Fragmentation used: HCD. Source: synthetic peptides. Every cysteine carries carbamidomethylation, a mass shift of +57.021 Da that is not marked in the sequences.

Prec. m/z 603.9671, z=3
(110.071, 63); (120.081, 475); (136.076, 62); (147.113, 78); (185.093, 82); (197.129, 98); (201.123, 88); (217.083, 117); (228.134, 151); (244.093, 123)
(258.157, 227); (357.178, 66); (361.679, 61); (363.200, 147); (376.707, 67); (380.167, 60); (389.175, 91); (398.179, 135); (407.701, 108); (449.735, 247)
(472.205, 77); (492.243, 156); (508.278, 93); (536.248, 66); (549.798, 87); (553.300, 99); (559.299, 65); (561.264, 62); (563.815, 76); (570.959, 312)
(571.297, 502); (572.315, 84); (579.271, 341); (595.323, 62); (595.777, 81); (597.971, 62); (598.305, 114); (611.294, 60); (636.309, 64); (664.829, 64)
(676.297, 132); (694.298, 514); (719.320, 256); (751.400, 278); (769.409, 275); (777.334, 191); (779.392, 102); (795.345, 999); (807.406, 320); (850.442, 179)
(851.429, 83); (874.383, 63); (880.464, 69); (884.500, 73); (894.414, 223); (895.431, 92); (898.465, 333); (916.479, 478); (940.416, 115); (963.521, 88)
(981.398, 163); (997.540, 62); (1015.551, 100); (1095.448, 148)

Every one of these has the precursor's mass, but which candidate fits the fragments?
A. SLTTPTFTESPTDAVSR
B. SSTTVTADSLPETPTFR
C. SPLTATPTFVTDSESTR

C
Number of matched b and y ions: 1 for A, 0 for B and 11 for C.

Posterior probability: 0.99
Annotated peaks: Imm-F = 120.081, b2+ = 185.093, internal-VT = 201.123, internal-TD = 217.083, y2-H2O+ = 258.157, y3+ = 363.200, y7-H2O++ = 389.175, y7++ = 398.179, y4+ = 492.243, b6-H2O+ = 553.300, y5-H2O+ = 561.264, y5+ = 579.271, prec-H2O+++ = 597.971, prec-H2O+++ iso1 = 598.305, y11-H2O++ = 611.294, y6-H2O+ = 676.297, y6+ = 694.298, b8-H2O+ = 751.400, b8+ = 769.409, y7-H2O+ = 777.334, y7+ = 795.345, y8+ = 894.414, b9-H2O+ = 898.465, b9+ = 916.479, b10-H2O+ = 997.540, b10+ = 1015.551